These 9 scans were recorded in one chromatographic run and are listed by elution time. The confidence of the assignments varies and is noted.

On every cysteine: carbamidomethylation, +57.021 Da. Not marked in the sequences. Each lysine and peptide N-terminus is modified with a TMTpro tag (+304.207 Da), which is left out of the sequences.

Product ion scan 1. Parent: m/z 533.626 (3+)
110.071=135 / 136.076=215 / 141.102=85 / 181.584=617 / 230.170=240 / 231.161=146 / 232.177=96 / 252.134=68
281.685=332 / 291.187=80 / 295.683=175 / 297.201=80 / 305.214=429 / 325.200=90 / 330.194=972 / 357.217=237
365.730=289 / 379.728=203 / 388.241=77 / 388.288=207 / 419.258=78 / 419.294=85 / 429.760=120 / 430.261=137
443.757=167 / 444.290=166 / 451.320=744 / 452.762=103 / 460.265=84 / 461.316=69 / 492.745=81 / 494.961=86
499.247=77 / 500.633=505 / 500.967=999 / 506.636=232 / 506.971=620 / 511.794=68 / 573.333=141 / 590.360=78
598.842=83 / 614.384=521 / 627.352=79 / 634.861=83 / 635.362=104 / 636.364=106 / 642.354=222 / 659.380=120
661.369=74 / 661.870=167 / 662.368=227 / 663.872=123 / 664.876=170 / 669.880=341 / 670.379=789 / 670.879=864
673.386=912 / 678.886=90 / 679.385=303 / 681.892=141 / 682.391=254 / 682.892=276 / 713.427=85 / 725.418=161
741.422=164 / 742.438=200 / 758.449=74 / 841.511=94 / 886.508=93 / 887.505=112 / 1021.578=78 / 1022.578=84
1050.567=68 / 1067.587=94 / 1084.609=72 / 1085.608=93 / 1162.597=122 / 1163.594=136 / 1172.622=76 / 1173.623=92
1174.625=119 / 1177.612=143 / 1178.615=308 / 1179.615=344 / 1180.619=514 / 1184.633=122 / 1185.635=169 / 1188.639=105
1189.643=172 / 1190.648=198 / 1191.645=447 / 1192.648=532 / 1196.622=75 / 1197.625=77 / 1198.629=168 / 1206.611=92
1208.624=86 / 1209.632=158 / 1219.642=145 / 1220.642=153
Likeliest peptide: RES[Phospho]VQYK via the M+1 peak (99%)
Assigned peaks:
y1	451.320
y2	614.384
y3	742.438
y4	841.511
b1	461.316
b1^2	231.161
b2	590.360
b2^2	295.683
b5^2	492.745
y3-NH3	725.418
b2-NH3	573.333
b3-H3PO4	659.380
b3-H3PO4^2	330.194
b4-H3PO4	758.449
b4-H3PO4^2	379.728
b5-H3PO4	886.508
b5-H3PO4^2	443.757
precursor-H3PO4^3	500.633
imm Y	136.076
tag ion	305.214
precursor-H3PO4^3+i	500.967
b5-H3PO4+i	887.505

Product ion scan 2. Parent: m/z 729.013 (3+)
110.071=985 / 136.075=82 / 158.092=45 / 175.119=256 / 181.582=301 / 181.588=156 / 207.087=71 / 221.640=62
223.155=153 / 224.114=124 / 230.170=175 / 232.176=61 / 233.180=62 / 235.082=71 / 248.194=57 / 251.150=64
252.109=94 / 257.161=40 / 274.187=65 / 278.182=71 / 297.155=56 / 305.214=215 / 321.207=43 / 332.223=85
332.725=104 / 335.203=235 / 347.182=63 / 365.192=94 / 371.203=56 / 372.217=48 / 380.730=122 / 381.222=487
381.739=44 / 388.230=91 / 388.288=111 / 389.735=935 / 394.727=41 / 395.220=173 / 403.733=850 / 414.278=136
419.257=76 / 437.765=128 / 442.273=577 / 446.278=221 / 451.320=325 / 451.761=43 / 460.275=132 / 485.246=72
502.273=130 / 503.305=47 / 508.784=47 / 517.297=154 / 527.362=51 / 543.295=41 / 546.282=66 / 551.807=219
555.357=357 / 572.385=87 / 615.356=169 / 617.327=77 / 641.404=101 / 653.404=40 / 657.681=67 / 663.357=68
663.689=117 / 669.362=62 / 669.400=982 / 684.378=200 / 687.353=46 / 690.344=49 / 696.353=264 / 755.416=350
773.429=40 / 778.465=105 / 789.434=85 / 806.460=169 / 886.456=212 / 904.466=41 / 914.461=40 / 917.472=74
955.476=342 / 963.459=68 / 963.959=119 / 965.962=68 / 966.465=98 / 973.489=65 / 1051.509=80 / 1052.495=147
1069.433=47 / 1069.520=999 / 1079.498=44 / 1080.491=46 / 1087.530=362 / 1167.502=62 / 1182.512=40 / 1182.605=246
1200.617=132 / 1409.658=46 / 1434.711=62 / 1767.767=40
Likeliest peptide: HLNHINS[Phospho]MAS[Phospho]LNNVR via the M+1 peak (99%)
Assigned peaks:
y1	175.119
y2	274.187
y3	388.230
y4	502.273
y5	615.356
b1	442.273
b1^2	221.640
b2	555.357
b2^2	278.182
b3	669.400
b3^2	335.203
b4	806.460
b4^2	403.733
b5^2	460.275
b6^2	517.297
y1-NH3	158.092
y2-NH3	257.161
y3-NH3	371.203
y4-NH3	485.246
y6-H3PO4	684.378
y7-H3PO4	755.416
y8-H3PO4	886.456
y10-H3PO4	1167.502
b4-NH3	789.434
b4-H2O^2	394.727
b4-NH3^2	395.220
b5-NH3^2	451.761
b6-NH3^2	508.784
b7-H3PO4^2	551.807
b8-H3PO4^2	617.327
a1	414.278
a2	527.362
a3	641.404
a4	778.465
int HI-CO	223.155
int NH-CO	224.114
int HI	251.150
int NH	252.109
int LNH	365.192
imm H	110.071
tag ion	305.214

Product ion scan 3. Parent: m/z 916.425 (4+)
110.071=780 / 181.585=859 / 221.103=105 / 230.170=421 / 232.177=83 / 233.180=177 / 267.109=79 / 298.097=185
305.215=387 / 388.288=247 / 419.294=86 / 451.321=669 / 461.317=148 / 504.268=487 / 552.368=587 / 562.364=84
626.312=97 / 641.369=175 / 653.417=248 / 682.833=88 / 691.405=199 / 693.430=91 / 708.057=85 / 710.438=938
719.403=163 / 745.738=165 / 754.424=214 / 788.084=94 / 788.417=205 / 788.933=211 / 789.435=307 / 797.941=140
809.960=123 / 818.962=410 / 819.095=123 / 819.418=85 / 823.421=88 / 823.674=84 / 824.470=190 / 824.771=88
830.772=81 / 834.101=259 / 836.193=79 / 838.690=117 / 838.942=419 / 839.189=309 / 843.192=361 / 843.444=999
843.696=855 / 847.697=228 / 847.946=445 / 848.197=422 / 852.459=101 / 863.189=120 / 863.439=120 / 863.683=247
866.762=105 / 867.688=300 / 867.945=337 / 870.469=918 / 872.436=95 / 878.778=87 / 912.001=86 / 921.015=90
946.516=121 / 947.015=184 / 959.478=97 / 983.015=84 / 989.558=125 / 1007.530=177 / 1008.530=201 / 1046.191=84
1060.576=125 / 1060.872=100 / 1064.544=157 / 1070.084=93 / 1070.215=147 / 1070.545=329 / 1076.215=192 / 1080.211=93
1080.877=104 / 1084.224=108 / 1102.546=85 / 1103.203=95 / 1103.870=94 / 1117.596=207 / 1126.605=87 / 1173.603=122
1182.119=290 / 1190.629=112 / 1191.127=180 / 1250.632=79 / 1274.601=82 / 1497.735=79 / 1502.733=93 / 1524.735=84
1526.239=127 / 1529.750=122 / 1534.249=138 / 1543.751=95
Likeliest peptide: REEETKGS[Phospho]S[Phospho]VFS[Phospho]INNEHCGTTK (85%)
Assigned peaks:
y1	451.321
y2	552.368
y3	653.417
y4	710.438
y5	870.469
y6	1007.530
y6^2	504.268
y9^2	682.833
b1	461.317
b3	719.403
b6^2	691.405
y5-H2O	852.459
b8-H3PO4^2	754.424
a2	562.364
imm H	110.071
tag ion	305.215
y6+i	1008.530

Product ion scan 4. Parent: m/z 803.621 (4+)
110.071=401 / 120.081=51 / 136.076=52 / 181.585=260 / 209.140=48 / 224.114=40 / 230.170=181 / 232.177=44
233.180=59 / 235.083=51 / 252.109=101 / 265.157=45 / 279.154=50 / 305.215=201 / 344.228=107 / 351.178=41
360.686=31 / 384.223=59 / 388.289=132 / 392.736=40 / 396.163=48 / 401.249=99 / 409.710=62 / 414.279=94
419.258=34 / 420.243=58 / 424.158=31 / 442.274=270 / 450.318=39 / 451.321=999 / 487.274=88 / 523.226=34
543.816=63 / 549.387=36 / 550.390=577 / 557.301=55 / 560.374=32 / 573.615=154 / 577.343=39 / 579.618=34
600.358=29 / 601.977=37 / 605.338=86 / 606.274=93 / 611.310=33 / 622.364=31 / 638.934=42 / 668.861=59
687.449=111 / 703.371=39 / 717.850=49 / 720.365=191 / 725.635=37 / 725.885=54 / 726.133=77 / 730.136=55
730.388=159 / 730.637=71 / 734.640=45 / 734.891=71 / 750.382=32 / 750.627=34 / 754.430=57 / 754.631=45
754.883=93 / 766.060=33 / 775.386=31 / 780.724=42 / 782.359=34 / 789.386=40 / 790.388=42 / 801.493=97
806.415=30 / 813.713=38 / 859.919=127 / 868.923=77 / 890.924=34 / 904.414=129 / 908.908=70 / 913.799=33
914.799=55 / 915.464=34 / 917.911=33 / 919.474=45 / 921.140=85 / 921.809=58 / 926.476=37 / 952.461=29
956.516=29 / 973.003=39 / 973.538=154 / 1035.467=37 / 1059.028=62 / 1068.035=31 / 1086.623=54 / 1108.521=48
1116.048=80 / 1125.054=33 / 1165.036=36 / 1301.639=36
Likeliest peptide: HYDS[Phospho]DKS[Phospho]S[Phospho]EDIIGDNHVK (98%)
Assigned peaks:
y1	451.321
y2	550.390
y3	687.449
y3^2	344.228
y4	801.493
y4^2	401.249
y6	973.538
y6^2	487.274
y7	1086.623
y7^2	543.816
y8^2	600.358
b1	442.274
b2	605.338
b3	720.365
b3^2	360.686
b6^2	717.850
y4-NH3^2	392.736
y6-NH3	956.516
b4-H3PO4	789.386
b5-H3PO4	904.414
b6-H3PO4^2	668.861
a1	414.279
a2	577.343
int NH-CO	224.114
int NH	252.109
int NHV	351.178
int GDNH	424.158
imm H	110.071
imm Y	136.076
tag ion	305.215

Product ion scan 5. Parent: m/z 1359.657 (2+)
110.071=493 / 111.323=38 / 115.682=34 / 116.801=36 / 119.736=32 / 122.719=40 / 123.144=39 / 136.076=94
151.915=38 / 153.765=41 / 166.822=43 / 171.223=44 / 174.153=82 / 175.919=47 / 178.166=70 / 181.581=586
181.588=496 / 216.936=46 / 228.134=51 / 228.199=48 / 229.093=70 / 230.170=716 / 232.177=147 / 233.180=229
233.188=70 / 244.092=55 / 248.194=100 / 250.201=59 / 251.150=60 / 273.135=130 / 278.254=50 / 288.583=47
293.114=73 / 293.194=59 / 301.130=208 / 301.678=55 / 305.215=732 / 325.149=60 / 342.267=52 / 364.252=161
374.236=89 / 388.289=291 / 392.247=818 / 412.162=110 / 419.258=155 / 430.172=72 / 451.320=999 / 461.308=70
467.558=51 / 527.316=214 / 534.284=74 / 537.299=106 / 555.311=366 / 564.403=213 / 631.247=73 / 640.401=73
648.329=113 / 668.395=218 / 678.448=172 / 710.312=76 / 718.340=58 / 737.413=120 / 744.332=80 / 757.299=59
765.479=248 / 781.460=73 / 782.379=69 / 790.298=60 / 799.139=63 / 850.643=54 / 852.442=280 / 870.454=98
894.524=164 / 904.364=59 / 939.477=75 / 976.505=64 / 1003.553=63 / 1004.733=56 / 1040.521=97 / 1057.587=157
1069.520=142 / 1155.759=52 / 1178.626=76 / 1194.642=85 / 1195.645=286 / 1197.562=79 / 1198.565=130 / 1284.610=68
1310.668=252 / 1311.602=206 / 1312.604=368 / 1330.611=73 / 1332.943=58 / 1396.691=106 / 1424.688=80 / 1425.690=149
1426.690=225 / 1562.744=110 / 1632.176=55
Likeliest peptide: SYISDS[Phospho]EENIHYESNIK via the M+2 peak (80%); else SYIS[Phospho]DSEENIHYESNIK via the M+2 peak (20%)
The fragments leave the site open.
Assigned peaks for the first candidate:
y1	451.320
y2	564.403
y3	678.448
y4	765.479
y5	894.524
y6	1057.587
y7	1194.642
b1	392.247
b2	555.311
b3	668.395
b5	870.454
b2-H2O	537.299
b4-H2O	737.413
b5-H2O	852.442
b6-H3PO4	939.477
b8-H3PO4	1197.562
b9-H3PO4	1311.602
b10-H3PO4	1424.688
a1	364.252
a2	527.316
a3	640.401
int HYE-H2O	412.162
int HYE	430.172
imm H	110.071
imm Y	136.076
tag ion	305.215
y7+i	1195.645
b8-H3PO4+i	1198.565
b9-H3PO4+i	1312.604
b10-H3PO4+i	1425.690
b10-H3PO4+2i	1426.690

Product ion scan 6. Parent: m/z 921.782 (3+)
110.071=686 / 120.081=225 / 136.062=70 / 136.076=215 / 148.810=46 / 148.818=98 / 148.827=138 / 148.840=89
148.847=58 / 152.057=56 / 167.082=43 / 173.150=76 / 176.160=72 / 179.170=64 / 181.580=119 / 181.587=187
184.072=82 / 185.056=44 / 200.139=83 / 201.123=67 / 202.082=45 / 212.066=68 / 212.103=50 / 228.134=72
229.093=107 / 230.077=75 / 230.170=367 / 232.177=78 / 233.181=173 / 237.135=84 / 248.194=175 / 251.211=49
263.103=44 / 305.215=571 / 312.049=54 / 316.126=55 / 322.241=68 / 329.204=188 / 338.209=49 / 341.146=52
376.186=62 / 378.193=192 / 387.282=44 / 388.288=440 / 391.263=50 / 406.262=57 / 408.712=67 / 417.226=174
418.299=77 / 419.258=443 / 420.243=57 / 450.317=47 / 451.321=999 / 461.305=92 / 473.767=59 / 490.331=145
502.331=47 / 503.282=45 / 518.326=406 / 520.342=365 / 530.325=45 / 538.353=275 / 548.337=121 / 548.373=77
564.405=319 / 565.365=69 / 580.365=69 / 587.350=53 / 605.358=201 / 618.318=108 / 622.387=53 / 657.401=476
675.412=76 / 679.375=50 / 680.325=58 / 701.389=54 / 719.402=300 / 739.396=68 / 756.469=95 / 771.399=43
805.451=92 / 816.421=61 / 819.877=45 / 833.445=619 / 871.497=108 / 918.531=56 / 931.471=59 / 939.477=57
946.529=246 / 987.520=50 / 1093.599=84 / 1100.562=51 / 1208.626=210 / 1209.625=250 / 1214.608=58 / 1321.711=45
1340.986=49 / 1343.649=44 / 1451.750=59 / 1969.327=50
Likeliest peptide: NVSNNIFDLENNDDVHS[Phospho]K via the M+1 peak (99%)
Assigned peaks:
y1	451.321
y2	618.318
y3^2	378.193
b1	419.258
b2	518.326
b3	605.358
b4	719.402
b5	833.445
b6	946.529
b7	1093.599
b8	1208.626
b9	1321.711
y2-H3PO4	520.342
y3-H3PO4	657.401
y3-H3PO4^2	329.204
y4-H3PO4	756.469
y5-H3PO4	871.497
y7-H3PO4	1100.562
y8-H3PO4	1214.608
y9-H3PO4	1343.649
b3-H2O	587.350
b4-H2O	701.389
b5-NH3	816.421
a1	391.263
a2	490.331
a5	805.451
a6	918.531
int SN-H2O	184.072
int NI-CO	200.139
int SN	202.082
int NI	228.134
int NN	229.093
int ND	230.077
int VH	237.135
int FD	263.103
int SNN	316.126
int IFD	376.186
imm H	110.071
imm F	120.081
tag ion	305.215
b8+i	1209.625

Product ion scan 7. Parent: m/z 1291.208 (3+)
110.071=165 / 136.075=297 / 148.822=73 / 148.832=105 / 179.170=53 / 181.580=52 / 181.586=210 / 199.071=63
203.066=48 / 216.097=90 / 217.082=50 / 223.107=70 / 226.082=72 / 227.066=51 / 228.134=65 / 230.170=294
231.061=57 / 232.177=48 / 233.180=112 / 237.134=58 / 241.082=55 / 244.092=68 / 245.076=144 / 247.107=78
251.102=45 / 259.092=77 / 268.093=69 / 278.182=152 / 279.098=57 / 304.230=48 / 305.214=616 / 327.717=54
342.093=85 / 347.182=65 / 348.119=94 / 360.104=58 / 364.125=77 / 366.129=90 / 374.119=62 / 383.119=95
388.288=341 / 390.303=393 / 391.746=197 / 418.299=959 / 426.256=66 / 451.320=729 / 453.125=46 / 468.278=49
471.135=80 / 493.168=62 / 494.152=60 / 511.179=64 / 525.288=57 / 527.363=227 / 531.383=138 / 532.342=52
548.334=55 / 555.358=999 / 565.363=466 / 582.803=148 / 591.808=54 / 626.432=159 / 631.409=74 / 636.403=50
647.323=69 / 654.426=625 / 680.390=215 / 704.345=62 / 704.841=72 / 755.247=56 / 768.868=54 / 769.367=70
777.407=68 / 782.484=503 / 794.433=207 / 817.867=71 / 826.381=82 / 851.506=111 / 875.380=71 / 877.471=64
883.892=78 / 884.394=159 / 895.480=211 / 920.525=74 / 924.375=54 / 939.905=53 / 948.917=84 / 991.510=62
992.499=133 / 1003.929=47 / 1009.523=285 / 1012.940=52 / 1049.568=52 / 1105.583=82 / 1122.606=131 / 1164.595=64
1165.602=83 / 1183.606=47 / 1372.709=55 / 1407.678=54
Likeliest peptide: IHVQS[Phospho]S[Phospho]EDENEDDEEYDSYINTNDNK via the M+1 peak (50%); else IHVQS[Phospho]SEDENEDDEEY[Phospho]DSYINTNDNK via the M+1 peak (30%); else IHVQSS[Phospho]EDENEDDEEY[Phospho]DSYINTNDNK via the M+1 peak (5%); else IHVQS[Phospho]SEDENEDDEEYDSY[Phospho]INTNDNK via the M+1 peak (5%)
The fragments leave the site open.
Assigned peaks for the first candidate:
y1	451.320
y2	565.363
y3	680.390
y4	794.433
y5	895.480
y6	1009.523
y7	1122.606
y9	1372.709
b1	418.299
b2	555.358
b2^2	278.182
b3	654.426
b3^2	327.717
b4	782.484
b4^2	391.746
y2-NH3	548.334
y4-NH3	777.407
y5-H2O	877.471
y6-H2O	991.510
y6-NH3	992.499
y7-NH3	1105.583
b5-H3PO4	851.506
b5-H3PO4^2	426.256
a1	390.303
a2	527.363
a3	626.432
int DS	203.066
int NT	216.097
int ED-CO	217.082
int SY-CO	223.107
int EN-H2O	226.082
int ED-H2O	227.066
int VQ	228.134
int DD	231.061
int HV	237.134
int EE-H2O	241.082
int EN	244.092
int ED	245.076
int SY	251.102
int EE	259.092
int YD	279.098
int EDD-H2O	342.093
int YDS-H2O	348.119
int EDD	360.104
int YDS	366.129
int EDE	374.119
imm H	110.071
imm Y	136.075
tag ion	305.214

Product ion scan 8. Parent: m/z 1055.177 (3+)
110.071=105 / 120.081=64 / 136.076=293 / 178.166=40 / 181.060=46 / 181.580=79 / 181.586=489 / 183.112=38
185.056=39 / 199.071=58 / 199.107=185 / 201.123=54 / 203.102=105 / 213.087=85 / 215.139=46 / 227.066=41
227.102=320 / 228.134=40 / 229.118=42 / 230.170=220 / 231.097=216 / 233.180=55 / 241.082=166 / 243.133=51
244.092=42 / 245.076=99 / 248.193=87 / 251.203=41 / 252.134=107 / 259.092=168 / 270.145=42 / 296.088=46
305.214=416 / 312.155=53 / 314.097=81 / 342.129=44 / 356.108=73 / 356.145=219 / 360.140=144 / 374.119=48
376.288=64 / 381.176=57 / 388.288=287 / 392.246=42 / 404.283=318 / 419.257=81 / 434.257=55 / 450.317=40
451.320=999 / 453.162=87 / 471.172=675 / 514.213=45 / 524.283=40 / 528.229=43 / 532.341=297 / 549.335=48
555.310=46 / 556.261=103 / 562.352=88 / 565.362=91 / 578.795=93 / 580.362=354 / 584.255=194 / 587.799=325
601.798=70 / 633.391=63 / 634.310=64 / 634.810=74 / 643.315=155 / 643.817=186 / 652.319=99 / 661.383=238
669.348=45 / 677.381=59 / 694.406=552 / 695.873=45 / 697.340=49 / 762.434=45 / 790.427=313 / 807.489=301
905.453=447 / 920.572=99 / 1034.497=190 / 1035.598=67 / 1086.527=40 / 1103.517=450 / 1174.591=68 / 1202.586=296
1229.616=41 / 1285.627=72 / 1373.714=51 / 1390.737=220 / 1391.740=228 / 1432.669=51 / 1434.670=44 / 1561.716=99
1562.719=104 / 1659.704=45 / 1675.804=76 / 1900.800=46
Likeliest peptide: VQEEDES[Phospho]VTEELPEEDIINEK via the M+1 peak (99%)
Assigned peaks:
y1	451.320
y2	580.362
y3	694.406
y4	807.489
y5	920.572
y6	1035.598
y9	1390.737
y9^2	695.873
b1	404.283
b2	532.341
b3	661.383
b4	790.427
b5	905.453
b6	1034.497
b11	1659.704
y2-H2O	562.352
y3-NH3	677.381
y9-NH3	1373.714
b7-H3PO4	1103.517
b8-H3PO4	1202.586
b10-H3PO4	1432.669
b11-H3PO4	1561.716
a1	376.288
a3	633.391
a4	762.434
int VT-H2O	183.112
int PE-CO	199.107
int VT	201.123
int TE-CO	203.102
int TE-H2O	213.087
int EL-CO	215.139
int ED-H2O	227.066
int PE	227.102
int IN	228.134
int DI	229.118
int TE	231.097
int EE-H2O	241.082
int EL	243.133
int NE	244.092
int ED	245.076
int EE	259.092
int TEE-H2O	342.129
int EED-H2O	356.108
int PEE	356.145
int TEE	360.140
int EED	374.119
int PEED	471.172
int PEEDI	584.255
int PEEDII	697.340
tag ion	305.214
y9+i	1391.740
b11-H3PO4+i	1562.719

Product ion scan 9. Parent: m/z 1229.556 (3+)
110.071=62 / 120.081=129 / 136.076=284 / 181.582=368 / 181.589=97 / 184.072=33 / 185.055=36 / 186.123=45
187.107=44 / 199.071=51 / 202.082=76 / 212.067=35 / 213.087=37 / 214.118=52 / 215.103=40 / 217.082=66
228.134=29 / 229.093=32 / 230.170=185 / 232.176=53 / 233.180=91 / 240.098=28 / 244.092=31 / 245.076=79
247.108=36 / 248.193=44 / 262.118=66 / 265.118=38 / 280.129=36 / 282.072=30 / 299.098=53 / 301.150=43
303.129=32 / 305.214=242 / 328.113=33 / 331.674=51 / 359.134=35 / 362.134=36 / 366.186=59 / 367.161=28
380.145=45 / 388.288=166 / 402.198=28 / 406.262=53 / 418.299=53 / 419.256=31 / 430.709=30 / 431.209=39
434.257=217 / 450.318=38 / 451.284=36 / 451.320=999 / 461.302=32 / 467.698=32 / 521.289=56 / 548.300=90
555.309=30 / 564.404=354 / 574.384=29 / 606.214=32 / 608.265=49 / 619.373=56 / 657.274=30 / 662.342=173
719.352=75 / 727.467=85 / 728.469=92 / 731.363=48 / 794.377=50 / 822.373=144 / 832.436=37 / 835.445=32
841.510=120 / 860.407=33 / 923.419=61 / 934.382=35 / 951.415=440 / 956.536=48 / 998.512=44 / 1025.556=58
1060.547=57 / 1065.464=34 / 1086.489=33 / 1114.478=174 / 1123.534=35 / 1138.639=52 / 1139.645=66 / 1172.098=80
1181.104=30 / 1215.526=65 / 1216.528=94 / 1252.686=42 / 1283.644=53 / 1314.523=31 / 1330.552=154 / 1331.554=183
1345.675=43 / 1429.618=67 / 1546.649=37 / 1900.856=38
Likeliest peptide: ENNCEYTDVDETSNVFNNLS[Phospho]DNYIK via the M+1 peak (90%)
Assigned peaks:
y1	451.320
y2	564.404
y3	727.467
y4	841.510
y5	956.536
y6	1123.534
b1	434.257
b2	548.300
b3	662.342
b4	822.373
b5	951.415
b6	1114.478
b7	1215.526
b8	1330.552
b9	1429.618
y6-H3PO4	1025.556
y7-H3PO4	1138.639
y8-H3PO4	1252.686
b5-NH3	934.382
a1	406.262
a4	794.377
a5	923.419
a6	1086.489
int SN-H2O	184.072
int NV-CO	186.123
int DV-CO	187.107
int TD-H2O	199.071
int SN	202.082
int NV	214.118
int DV	215.103
int TD	217.082
int NL	228.134
int NN	229.093
int DE	245.076
int YT-H2O	247.108
int FN	262.118
int YT	265.118
int SNV	301.150
int TSN	303.129
int YTD-H2O	362.134
int YTD	380.145
int TSNV	402.198
imm F	120.081
imm Y	136.076
tag ion	305.214
y3+i	728.469
y7-H3PO4+i	1139.645
b7+i	1216.528
b8+i	1331.554

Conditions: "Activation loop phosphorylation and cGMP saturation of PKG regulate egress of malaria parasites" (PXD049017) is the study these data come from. Sampled organism(s): Plasmodium falciparum 3D7. Saponin-lysed schizonts, urea extraction, LysC/trypsin digestion, TMTpro 18-plex labelling, SMOAC (TiO2 and Fe-NTA) phosphopeptide enrichment, high-pH reversed-phase fractionation; nanoLC on 50 cm EASY-Spray column, Orbitrap DDA with HCD MS2 and SPS MS3. Sample conditions: strain: 3D7; material: schizonts; treatment: compound 2 for 2 h then washout for 15 min; extract: phosphopeptides (SMOAC TiO2 and Fe-NTA), high pH reversed-phase fraction; tmt mix: PKG-GFP control, pkg T695A and pkg T695E lines (rapamycin treated), 3 biological x 2 technical replicates; fraction: 4. The peptides come from proteins digested with trypsin. Precursors were fragmented using HCD; instrument: Orbitrap Eclipse.